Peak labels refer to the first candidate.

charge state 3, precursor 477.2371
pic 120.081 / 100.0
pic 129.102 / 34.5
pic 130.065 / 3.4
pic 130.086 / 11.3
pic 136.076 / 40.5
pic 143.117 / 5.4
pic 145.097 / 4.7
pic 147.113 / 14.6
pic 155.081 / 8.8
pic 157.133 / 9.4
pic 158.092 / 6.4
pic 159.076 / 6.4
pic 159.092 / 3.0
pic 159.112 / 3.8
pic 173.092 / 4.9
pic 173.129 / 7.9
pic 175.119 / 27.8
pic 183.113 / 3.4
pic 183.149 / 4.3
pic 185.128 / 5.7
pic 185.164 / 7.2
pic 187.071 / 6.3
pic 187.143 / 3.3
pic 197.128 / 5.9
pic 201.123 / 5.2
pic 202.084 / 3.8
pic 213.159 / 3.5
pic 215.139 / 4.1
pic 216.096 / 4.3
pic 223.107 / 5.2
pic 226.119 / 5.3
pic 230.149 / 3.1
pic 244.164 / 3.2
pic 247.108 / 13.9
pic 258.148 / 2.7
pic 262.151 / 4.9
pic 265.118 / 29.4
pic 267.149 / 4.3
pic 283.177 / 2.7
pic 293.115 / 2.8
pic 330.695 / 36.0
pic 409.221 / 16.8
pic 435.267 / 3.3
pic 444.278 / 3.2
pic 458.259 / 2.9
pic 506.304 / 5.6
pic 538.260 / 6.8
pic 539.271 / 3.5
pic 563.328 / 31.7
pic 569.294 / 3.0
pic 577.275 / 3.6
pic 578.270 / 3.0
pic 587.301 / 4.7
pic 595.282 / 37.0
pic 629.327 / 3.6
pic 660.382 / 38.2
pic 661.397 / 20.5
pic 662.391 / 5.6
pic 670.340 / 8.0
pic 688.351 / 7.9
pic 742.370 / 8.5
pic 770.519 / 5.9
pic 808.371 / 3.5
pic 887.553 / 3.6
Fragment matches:
y1	175.119
y2	262.151
y3	409.221
y4	538.260
y5	595.282
b4	458.259
b5	587.301
b6	688.351
y1-NH3	158.092
y5-H2O	577.275
b5-H2O	569.294
b6-H2O	670.340
imm(F)	120.081
Rank 1: KLDTETFGEFSR (firm)
Elemental formula: C63H96N16O22
Calculated monoisotopic mass: 1428.6885 Da
Bond coverage: 8 of 11
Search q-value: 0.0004
Stretches of unproven order: K1-T4

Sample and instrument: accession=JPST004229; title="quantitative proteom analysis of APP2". Material from Arabidopsis thaliana was analysed. The study examines how Rubisco large subunit (RbcL) in Arabidopsis is processed at its N-terminus by chloroplast aminopeptidases (MetAP1C, AMPP2) and the acetyltransferase GNAT7. It asks how disrupting this pathway affects Rubisco assembly, stimulation and stability. This dataset is a quantitative proteome analysis related to AMPP2. Protease for the digest: trypsin. Acquisition details: instrument Orbitrap Exploris 480, fragmentation HCD.